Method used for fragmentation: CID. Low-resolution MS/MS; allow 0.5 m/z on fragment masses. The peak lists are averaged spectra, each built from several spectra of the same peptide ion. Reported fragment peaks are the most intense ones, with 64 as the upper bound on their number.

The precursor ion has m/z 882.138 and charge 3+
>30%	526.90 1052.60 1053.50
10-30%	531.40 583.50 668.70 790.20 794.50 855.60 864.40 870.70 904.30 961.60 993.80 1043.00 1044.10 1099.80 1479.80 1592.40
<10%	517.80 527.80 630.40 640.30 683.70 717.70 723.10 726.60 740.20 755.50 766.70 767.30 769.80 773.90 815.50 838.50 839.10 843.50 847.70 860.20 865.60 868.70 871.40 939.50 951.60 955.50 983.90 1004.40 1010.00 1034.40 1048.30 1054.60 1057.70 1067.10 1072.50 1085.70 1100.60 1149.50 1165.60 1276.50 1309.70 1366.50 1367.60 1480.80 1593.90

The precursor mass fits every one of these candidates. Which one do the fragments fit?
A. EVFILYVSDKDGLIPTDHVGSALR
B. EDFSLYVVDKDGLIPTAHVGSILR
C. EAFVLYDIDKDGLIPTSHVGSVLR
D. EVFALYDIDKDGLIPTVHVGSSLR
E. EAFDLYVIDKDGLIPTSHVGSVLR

C; EAFVLYDIDKDGLIPTSHVGSVLR.

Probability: 99%
Peaks accounted for: [(526.90, "y10(2+) or y15(3+)"), (531.40, "y5"), (583.50, "y11(2+)"), (630.40, "y6"), (668.70, "y13(2+)"), (767.30, "y7"), (790.20, "y15(2+)"), (815.50, "y22(3+)"), (847.70, "y16(2+)"), (904.30, "y17(2+)"), (939.50, "b17(2+)"), (951.60, "b8"), (955.50, "y9"), (961.60, "y18(2+)"), (1043.00, "y19(2+)"), (1052.60, "y10"), (1053.50, "y10 iso1"), (1057.70, "b19(2+)"), (1099.80, "y20(2+)"), (1165.60, "y11"), (1309.70, "b11"), (1366.50, "b12"), (1367.60, "b12 iso1"), (1479.80, "b13"), (1480.80, "b13 iso1")]